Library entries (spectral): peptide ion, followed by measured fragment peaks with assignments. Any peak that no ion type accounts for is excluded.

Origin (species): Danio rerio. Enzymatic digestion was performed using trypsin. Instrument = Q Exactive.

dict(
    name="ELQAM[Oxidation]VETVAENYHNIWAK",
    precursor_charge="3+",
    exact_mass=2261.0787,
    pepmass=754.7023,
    data=[
    (1445.701,25,"y12"),
    (1245.600,60,"y10"),
    (1228.571,24,"y10-NH3"),
    (1174.567,32,"y9"),
    (1045.519,41,"y8"),
    (931.479,24,"y7"),
    (837.417,21,"y14^2"),
    (768.411,34,"y6"),
    (631.356,26,"y5"),
    (623.306,24,"y10^2"),
    (571.256,25,"b5-H2O"),
    (424.217,43,"b4-H2O"),
    (404.229,47,"y3"),
    (371.187,19,"b3"),
    (353.181,92,"b3-H2O"),
    (247.110,48,"M[Oxidation]V internal"),
    (243.133,26,"b2"),
    (242.149,26,"LQ internal"),
    (229.118,40,"VE internal"),
    (228.135,19,"NI internal"),
    (225.123,47,"b2-H2O"),
    (219.115,29,"M[Oxidation]V-CO internal"),
    (219.080,31,"AM[Oxidation] internal"),
    (218.149,35,"y2"),
    (215.138,100,"a2"),
    (201.122,82,"y2-NH3"),
    (200.139,23,"y2-H2O"),
    (171.112,22,"VA internal"),
    (159.091,32,"immonium W")
]
)
Posterior probability: 0.99

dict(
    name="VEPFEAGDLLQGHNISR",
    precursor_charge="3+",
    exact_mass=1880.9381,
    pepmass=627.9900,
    data=[
    (924.500,44,"y8"),
    (811.413,68,"y7"),
    (705.360,26,"y13^2"),
    (696.852,20,"y13-NH3^2"),
    (683.357,67,"y6"),
    (640.836,29,"y12^2"),
    (605.318,19,"y11^2"),
    (489.275,19,"y4"),
    (245.128,43,"y2-NH3"),
    (229.118,43,"b2"),
    (201.123,100,"a2"),
    (175.119,71,"y1")
]
)
Posterior probability: 0.99

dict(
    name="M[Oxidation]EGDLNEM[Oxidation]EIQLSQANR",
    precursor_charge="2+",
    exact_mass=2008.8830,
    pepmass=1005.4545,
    data=[
    (1448.660,24,"y12"),
    (1334.644,17,"y11"),
    (1270.629,31,"y11-CH4SO"),
    (1205.589,33,"y10"),
    (1141.589,43,"y10-CH4SO"),
    (1058.550,29,"y9"),
    (996.443,29,"parent-H2O^2"),
    (929.515,35,"y8"),
    (816.432,92,"y7"),
    (805.299,16,"b7"),
    (688.376,66,"y6"),
    (575.287,100,"y5"),
    (488.257,32,"y4"),
    (449.136,47,"b4"),
    (360.197,25,"y3"),
    (289.160,20,"y2"),
    (277.084,34,"b2"),
    (259.073,20,"b2-H2O"),
    (213.087,13,"b2-CH4SO"),
    (175.118,37,"y1"),
    (158.091,13,"y1-NH3")
]
)
Posterior probability: 0.90